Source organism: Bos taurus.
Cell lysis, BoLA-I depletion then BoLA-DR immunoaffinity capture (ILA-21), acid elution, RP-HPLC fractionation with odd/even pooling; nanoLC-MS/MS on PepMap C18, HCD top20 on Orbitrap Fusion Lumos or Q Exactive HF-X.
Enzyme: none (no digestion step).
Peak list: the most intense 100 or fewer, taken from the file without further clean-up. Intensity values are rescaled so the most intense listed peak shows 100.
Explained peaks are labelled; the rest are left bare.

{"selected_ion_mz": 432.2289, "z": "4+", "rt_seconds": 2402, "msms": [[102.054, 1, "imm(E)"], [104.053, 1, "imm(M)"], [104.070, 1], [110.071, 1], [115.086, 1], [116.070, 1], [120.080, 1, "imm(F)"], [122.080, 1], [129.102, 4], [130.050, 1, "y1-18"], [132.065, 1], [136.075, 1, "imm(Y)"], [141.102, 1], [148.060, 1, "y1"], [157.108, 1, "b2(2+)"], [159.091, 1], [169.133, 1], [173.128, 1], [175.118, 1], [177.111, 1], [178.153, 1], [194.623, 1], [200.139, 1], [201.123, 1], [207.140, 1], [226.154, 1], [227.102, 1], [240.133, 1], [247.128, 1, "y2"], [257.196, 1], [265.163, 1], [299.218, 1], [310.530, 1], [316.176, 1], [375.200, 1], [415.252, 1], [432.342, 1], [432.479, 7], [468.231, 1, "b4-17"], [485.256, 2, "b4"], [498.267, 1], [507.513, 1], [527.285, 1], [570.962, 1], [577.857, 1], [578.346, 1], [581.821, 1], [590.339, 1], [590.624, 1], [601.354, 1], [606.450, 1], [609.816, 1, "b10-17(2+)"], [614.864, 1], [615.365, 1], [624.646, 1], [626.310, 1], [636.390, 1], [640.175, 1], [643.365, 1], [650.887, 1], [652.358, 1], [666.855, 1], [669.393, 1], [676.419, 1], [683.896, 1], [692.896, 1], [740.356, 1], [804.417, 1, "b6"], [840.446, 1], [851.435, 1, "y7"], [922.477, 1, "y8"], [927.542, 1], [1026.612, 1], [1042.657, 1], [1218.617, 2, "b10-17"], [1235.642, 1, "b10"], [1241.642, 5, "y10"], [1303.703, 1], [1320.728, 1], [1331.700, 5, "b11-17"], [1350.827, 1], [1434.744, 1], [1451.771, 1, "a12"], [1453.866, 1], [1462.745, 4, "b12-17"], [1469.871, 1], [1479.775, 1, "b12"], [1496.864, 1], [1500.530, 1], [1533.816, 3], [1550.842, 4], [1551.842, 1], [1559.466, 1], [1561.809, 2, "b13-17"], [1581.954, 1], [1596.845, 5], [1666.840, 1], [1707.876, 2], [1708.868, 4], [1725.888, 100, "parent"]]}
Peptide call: RRGDYRAFGRLMVE - 60%; anything else - 40%